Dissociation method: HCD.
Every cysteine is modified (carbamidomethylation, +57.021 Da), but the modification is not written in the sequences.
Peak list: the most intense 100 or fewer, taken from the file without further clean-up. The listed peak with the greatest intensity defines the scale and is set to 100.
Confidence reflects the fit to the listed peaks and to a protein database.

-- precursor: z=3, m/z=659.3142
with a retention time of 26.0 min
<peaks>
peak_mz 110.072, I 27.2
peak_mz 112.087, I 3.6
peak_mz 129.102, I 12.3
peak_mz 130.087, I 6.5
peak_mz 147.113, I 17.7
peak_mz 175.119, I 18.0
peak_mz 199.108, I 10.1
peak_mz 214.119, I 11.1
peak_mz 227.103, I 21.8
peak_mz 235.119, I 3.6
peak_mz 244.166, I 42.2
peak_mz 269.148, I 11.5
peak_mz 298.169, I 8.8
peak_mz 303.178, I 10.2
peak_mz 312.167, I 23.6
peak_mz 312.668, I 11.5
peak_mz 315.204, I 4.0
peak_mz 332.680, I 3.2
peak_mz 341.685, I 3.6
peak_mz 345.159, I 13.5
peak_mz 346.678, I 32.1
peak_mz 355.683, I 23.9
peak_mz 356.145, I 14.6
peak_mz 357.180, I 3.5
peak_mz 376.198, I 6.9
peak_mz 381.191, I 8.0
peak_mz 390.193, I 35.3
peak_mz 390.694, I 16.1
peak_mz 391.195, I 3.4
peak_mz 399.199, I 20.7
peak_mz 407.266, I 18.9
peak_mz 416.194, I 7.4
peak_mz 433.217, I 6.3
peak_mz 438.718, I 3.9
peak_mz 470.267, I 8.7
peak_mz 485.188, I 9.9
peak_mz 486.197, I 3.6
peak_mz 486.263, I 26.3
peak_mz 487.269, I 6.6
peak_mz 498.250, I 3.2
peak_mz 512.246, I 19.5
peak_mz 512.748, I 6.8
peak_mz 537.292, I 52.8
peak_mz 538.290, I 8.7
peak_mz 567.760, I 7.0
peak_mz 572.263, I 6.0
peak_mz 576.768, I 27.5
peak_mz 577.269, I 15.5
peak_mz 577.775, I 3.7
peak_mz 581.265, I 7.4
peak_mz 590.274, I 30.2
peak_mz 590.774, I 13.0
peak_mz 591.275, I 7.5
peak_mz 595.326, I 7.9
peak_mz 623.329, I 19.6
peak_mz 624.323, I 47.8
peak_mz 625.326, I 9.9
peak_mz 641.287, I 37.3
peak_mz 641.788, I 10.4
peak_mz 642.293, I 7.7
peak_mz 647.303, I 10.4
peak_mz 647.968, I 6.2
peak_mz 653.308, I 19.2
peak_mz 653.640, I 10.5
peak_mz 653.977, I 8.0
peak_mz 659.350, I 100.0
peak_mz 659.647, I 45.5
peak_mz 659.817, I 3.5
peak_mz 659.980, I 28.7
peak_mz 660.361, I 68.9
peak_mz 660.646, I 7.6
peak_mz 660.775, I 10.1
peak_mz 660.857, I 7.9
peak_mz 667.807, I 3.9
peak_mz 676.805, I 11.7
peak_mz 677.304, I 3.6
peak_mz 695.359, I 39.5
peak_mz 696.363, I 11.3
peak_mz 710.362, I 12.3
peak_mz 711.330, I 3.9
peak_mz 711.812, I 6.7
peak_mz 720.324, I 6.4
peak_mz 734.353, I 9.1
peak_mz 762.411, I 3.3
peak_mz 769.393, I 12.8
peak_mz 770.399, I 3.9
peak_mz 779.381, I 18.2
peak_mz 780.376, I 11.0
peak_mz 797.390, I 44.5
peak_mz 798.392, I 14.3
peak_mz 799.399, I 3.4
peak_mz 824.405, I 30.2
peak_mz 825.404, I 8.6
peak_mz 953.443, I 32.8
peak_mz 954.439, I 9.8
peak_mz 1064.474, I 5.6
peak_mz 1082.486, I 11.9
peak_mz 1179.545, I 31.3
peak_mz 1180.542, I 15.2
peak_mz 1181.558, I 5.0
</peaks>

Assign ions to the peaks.
175.119 is y(1); 303.178 is y(2); 537.292 is y(4); 269.148 is y(4)²⁺; 624.323 is y(5); 695.359 is y(6); 824.405 is y(7); 953.443 is y(8); 1082.486 is y(9); 1179.545 is y(10); 590.274 is y(10)²⁺; 486.263 is b(4); 623.329 is b(5); 312.167 is b(5)²⁺; 710.362 is b(6); 355.683 is b(6)²⁺; 797.390 is b(7); 399.199 is b(7)²⁺; 512.246 is b(9)²⁺; 576.768 is b(10)²⁺; 641.287 is b(11)²⁺; 676.805 is b(12)²⁺; 720.324 is b(13)²⁺; 1064.474 is y(9)-H2O; 581.265 is y(10)-H2O²⁺; 346.678 is b(6)-H2O²⁺; 779.381 is b(7)-H2O; 390.193 is b(7)-H2O²⁺; 438.718 is b(8)-H2O²⁺; 567.760 is b(10)-H2O²⁺; 667.807 is b(12)-H2O²⁺; 711.330 is b(13)-H2O²⁺; 711.812 is b(13)-NH3²⁺; 769.393 is a(7); 653.308 is prec-H2O³⁺; 199.108 is int. PE-CO; 227.103 is int. PE; 235.119 is int. PH; 356.145 is int. PEE; 485.188 is int. PEEE; 110.072 is immonium H; 112.087 is immonium R-NH3; 312.668 is b(5)²⁺ iso1; 390.694 is b(7)-H2O²⁺ iso1; 391.195 is b(7)-H2O²⁺ iso2; 487.269 is b(4) iso1; 512.748 is b(9)²⁺ iso1; 577.269 is b(10)²⁺ iso1; 577.775 is b(10)²⁺ iso2; 590.774 is y(10)²⁺ iso1; 591.275 is y(10)²⁺ iso2; 625.326 is y(5) iso1; 641.788 is b(11)²⁺ iso1; 642.293 is b(11)²⁺ iso2; 653.640 is prec-H2O³⁺ iso1; 653.977 is prec-H2O³⁺ iso2; 677.304 is b(12)²⁺ iso1; 696.363 is y(6) iso1; 770.399 is a(7) iso1; 798.392 is b(7) iso1; 799.399 is b(7) iso2; 825.404 is y(7) iso1; 954.439 is y(8) iso1; 1180.542 is y(10) iso1

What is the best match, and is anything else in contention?
RLSEHSSPEEEASPHQR
P(correct): 99%